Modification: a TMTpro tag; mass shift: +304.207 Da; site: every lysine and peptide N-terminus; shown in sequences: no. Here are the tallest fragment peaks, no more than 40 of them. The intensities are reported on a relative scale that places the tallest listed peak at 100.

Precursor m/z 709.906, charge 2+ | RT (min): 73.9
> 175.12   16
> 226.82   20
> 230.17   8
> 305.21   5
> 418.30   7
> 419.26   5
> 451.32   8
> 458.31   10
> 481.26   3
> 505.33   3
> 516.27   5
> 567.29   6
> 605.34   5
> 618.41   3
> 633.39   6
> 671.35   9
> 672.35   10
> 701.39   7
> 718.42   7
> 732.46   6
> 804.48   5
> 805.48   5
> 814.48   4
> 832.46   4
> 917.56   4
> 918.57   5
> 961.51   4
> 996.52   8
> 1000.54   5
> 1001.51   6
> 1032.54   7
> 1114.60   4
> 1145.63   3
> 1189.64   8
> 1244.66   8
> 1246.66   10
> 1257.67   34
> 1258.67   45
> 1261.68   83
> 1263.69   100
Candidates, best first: {"NWINEALVR": "99%"}
PTMs: only the fixed ones | Formula: C58[13C]7H104N16[15N]2O17 | Theoretical neutral mass: 1417.8002 Da | Matched intensity: 16% | From protein: Putative DNA alkylation repair enzyme (Bd1342, Q6MNB7) | Position in protein: 15-23 | Observed mass: 1417.797 Da | Residues the ladder does not order: none
Assigned peaks:
y1	175.12
y4	458.31
b3	718.42
b6	1032.54
y6	701.39
b2	605.34
intact tag	305.21
b1	419.26
b5	961.51
b4	832.46
y7	814.48
b7	1145.63

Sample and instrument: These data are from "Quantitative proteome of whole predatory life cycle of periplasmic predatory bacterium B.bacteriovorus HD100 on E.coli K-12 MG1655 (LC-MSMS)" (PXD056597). The origin of the sample is Bdellovibrio bacteriovorus HD100. Recorded for this sample: strain: HD100 and K-12 MG1655; material: cell pellet; genotype: wild type; medium: Ca/HEPES buffer. The digesting enzyme was trypsin. MS/MS acquired on Orbitrap Fusion Lumos.